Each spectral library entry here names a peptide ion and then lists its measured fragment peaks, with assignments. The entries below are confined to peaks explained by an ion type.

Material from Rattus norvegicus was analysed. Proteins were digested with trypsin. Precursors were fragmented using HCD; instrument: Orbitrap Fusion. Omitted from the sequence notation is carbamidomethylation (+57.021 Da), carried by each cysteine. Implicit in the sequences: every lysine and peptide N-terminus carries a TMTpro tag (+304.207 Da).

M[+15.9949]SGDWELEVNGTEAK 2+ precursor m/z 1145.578
159.091 (int. 0.05) <W immonium>
243.134 (int. 0.06) <internal EL>
305.214 (int. 0.42) <tag ion>
451.320 (int. 1.00) <y1>
452.250 (int. 0.32) <b1>
475.283 (int. 0.10) <b2-CH4SO>
522.357 (int. 0.72) <y2>
532.305 (int. 0.07) <b3-CH4SO>
539.281 (int. 0.06) <b2>
596.302 (int. 0.06) <b3>
647.331 (int. 1.00) <b4-CH4SO>
651.399 (int. 0.33) <y3>
711.330 (int. 0.41) <b4>
752.447 (int. 0.17) <y4>
791.458 (int. 0.07) <y5-H2O>
809.468 (int. 0.44) <y5>
833.410 (int. 0.21) <b5-CH4SO>
869.414 (int. 0.05) <a5>
897.408 (int. 0.09) <b5>
906.483 (int. 0.08) <y6-NH3>
923.511 (int. 0.57) <y6>
962.453 (int. 0.42) <b6-CH4SO>
1022.579 (int. 0.36) <y7>
1026.451 (int. 0.22) <b6>
1075.536 (int. 0.29) <b7-CH4SO>
1113.579 (int. 0.72) <p-CH4SO++>
1133.614 (int. 0.07) <y8-H2O>
1136.572 (int. 0.06) <p-H2O++>
1139.534 (int. 0.11) <b7>
1151.621 (int. 0.24) <y8>
1204.579 (int. 0.49) <b8-CH4SO>
1264.707 (int. 0.16) <y9>
1268.577 (int. 0.16) <b8>
1303.647 (int. 0.21) <b9-CH4SO>
1367.647 (int. 0.06) <b9>
1393.750 (int. 0.05) <y10>
1417.691 (int. 0.09) <b10-CH4SO>
1579.826 (int. 0.13) <y11>
1751.883 (int. 0.04) <y13>
Confidence: 99%

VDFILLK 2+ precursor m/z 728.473
120.081 (int. 0.27) <F immonium>
263.103 (int. 0.08) <internal DF>
305.215 (int. 0.48) <tag ion>
376.187 (int. 0.14) <internal DFI>
376.288 (int. 0.31) <a1>
404.283 (int. 0.50) <b1>
451.320 (int. 1.00) <y1>
489.271 (int. 0.07) <internal DFIL>
519.310 (int. 0.78) <b2>
564.404 (int. 0.62) <y2>
638.383 (int. 0.10) <a3>
666.378 (int. 0.55) <b3>
677.488 (int. 0.39) <y3>
751.468 (int. 0.12) <a4>
779.463 (int. 0.55) <b4>
790.572 (int. 0.10) <y4>
892.547 (int. 0.36) <b5>
937.639 (int. 0.08) <y5>
1005.630 (int. 0.06) <b6>
1052.669 (int. 0.05) <y6>
Confidence: 95%
Other possibilities: VDFIIIK (confidence 5%)

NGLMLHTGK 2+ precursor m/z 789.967
305.215 (int. 0.53) <tag ion>
419.257 (int. 0.28) <b1>
451.320 (int. 0.57) <y1>
476.279 (int. 0.37) <b2>
508.342 (int. 0.74) <y2>
561.368 (int. 0.35) <a3>
589.363 (int. 0.60) <b3>
609.389 (int. 0.68) <y3>
720.403 (int. 1.00) <b4>
746.448 (int. 0.62) <y4>
781.455 (int. 0.14) <p-NH3++>
781.956 (int. 0.15) <p-NH3++ 13C>
805.493 (int. 0.13) <a5>
833.487 (int. 0.60) <b5>
859.532 (int. 0.29) <y5>
942.551 (int. 0.30) <a6>
970.546 (int. 0.36) <b6>
990.574 (int. 0.19) <y6>
1071.590 (int. 0.14) <b7>
Confidence: 99%